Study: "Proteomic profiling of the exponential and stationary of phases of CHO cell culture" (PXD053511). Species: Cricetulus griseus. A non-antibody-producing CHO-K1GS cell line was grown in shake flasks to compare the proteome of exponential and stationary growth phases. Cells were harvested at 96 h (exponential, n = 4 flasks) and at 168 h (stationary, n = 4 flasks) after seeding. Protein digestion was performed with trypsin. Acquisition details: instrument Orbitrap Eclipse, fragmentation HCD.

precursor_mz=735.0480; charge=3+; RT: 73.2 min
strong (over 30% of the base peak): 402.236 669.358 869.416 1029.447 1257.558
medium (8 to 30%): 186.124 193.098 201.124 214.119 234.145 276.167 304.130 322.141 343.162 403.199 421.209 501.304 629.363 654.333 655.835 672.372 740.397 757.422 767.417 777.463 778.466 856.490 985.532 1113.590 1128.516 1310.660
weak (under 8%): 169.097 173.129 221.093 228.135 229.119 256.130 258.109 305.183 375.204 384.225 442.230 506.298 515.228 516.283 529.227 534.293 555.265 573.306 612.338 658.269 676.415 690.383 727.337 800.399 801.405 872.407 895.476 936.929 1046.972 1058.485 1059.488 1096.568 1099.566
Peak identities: internal-PA = 169.10; internal-TV-CO = 173.13; a2 = 193.10; internal-TV = 201.12; b2 = 221.09; internal-VQ = 228.14; internal-VE = 229.12; y2 = 234.15; internal-PAS = 256.13; internal-QE = 258.11; b3-H2O = 304.13; y3 = 305.18; b3 = 322.14; y4-H2O = 384.23; y4 = 402.24; b4-H2O = 403.20; b4 = 421.21; y5 = 501.30; a5 = 506.30; b5-H2O = 516.28; b5 = 534.29; b6-H2O = 573.31; y6-NH3 = 612.34; y6 = 629.36; y12-NH3²⁺ = 655.84; b7-H2O = 672.37; b7 = 690.38; y7-NH3 = 740.40; y7 = 757.42; y8 = 856.49; y9 = 985.53; y10-NH3 = 1096.57; y10 = 1113.59; y12-NH3 = 1310.66
Potential peptides:
- GYTVLGVEGDVQEVQQVPASK | 99%
Modified residues: none
Molecular formula: C96H155N25O34
Mass error: +2.4 ppm
Intensity explained: 53%
Bond coverage: 14 of 20
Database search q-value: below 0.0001
Precursor neutral mass: 2202.122 Da
Order not shown by the fragments: G1-Y2, G6-V7, E8-V11, S20-K21
Likely co-fragmented peptide: NVEVC(+57.02)PFSFDTR [z=2] - b2 = 214.12; y2 = 276.17; b3 = 343.16; b4 = 442.23; y7 = 869.42; y8 = 1029.45; y9 = 1128.52; y10 = 1257.56